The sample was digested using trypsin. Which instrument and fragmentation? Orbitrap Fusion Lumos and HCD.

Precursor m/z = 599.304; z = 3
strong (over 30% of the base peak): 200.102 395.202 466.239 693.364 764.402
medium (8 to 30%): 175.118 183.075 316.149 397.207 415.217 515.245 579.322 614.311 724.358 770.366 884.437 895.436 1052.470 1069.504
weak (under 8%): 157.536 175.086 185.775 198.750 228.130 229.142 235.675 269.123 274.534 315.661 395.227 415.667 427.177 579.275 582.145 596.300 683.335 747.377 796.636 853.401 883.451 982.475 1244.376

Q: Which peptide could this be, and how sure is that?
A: AQSLDVLSSMANIAGYR, confident, 99%

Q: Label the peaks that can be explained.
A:
175.118 y1
183.075 b2-NH3
200.102 b2
269.123 b3-H2O
316.149 SLD internal
395.202 y3
415.217 SLDV internal
466.239 y4
515.245 b5
579.322 y5
596.300 b6-H2O
614.311 b6
693.364 y6
747.377 y7-NH3
764.402 y7
883.451 b9-H2O
884.437 b9-NH3
895.436 y8
982.475 y9
1052.470 y10-NH3
1069.504 y10

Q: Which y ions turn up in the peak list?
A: y1, y3, y4, y5, y6, y7, y8, y9 and y10.